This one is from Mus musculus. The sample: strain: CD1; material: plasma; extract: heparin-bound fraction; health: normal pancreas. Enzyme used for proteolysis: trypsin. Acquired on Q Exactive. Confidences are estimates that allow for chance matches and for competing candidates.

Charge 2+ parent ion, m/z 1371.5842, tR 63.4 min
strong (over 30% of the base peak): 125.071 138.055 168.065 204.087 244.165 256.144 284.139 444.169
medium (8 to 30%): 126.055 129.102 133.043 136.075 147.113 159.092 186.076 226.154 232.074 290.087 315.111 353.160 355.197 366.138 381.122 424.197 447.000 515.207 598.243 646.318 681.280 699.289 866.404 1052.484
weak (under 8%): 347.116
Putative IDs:
1) PWC[Carbamidomethyl]ATTPNFDEDQQWGYC[Carbamidomethyl]LEPK | 90%
Mods: carbamidomethylation on C3 and carbamidomethylation on C18; Elemental formula: C122H168N30O39S2; Calculated monoisotopic mass: 2741.1526 Da; Share of listed intensity explained: 58%; Bonds covered: 8 of 21; Protein match: Coagulation factor XII (F12, Q80YC5); Organism: Mus musculus; Residues whose order the peaks leave open: P1-W2, T5-Q14, G16-Y17, C18-E20
Marked peaks:
147.113	y(1)
244.165	y(2)
646.318	y(5)
866.404	y(7)
1052.484	y(8)
284.139	b(2)
444.169	b(3)
515.207	b(4)
129.102	y(1)-H2O
226.154	y(2)-H2O
355.197	y(3)-H2O
598.243	b(5)-H2O
699.289	b(6)-H2O
256.144	a(2)
232.074	internal C[Carbamidomethyl]A
347.116	internal WC[Carbamidomethyl]
381.122	internal GYC[Carbamidomethyl]
133.043	immonium C(cam)
136.075	immonium Y
159.092	immonium W